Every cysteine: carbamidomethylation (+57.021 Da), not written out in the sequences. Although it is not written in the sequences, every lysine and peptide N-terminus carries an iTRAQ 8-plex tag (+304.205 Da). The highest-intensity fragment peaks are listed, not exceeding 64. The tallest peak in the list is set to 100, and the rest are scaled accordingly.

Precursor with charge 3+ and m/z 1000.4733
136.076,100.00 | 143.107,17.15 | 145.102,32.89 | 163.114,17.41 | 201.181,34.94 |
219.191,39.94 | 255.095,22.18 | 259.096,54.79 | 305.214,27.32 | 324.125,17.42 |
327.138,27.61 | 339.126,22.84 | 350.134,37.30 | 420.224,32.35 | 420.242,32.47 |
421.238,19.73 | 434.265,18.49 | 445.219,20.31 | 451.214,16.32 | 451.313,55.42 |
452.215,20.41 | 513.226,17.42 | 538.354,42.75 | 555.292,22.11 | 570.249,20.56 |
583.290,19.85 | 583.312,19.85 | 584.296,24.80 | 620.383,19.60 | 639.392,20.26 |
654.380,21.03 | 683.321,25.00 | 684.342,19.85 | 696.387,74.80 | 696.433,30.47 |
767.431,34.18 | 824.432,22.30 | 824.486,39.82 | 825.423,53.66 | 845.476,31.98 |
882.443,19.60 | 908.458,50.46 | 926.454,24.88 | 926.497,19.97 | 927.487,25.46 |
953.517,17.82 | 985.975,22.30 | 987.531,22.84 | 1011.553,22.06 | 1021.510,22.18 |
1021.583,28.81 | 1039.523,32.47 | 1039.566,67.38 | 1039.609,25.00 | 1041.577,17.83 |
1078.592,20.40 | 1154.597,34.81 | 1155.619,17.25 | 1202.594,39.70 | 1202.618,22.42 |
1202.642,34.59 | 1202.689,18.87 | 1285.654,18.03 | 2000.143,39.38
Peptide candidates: unidentified
Measured neutral mass: 2998.398 Da

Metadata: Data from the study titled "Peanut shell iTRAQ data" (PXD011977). The sample is from Arachis hypogaea. The proteins had been digested by trypsin. The instrument in this experiment was TripleTOF 5600.